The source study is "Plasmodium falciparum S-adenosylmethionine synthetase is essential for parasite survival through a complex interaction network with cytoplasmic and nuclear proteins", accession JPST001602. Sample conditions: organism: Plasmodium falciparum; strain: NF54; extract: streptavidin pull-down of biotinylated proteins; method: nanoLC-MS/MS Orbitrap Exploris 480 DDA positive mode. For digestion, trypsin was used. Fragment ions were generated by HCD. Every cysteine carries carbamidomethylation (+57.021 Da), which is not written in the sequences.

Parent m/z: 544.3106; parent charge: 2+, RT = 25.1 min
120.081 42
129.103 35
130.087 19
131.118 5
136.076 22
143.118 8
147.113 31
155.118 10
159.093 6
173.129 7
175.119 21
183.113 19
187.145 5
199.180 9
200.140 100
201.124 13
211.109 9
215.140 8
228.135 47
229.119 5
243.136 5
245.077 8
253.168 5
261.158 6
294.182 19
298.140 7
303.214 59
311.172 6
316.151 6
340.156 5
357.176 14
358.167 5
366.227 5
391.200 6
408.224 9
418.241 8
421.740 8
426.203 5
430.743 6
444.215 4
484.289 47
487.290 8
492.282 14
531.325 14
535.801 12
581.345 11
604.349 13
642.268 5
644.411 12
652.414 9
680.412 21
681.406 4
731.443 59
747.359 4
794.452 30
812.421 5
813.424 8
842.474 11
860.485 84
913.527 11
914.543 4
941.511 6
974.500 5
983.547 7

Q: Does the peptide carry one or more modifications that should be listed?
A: No modification to report.

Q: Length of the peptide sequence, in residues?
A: Number of residues: 9.

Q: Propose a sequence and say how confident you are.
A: NLESLIDKR
Reliability: 99%

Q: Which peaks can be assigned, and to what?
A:
mz,ion
175.119,y1 +R
303.214,y2 +K
418.241,y3 +D
531.325,y4 +I
644.411,y5 +L
731.443,y6 +S
366.227,y6 2+
860.485,y7 +E
430.743,y7 2+
487.290,y8 2+ +L
228.135,b2 +NL
357.176,b3 +E
842.474,y7-H2O
421.740,y7-H2O 2+
211.109,b2-NH3
426.203,b4-H2O
200.140,a2
535.801,parent-NH3 2+
173.129,internal SL-CO
183.113,internal SL-H2O
201.124,internal SL
215.140,internal LE-CO
229.119,internal ID
243.136,internal LE
Probable second peptide in the scan: LRVDPVNFK [z=2] - y1 147.113, y2 294.182, y3 408.224, b4 484.289, b5 581.345, y5 604.349, b6 680.412, b7 794.452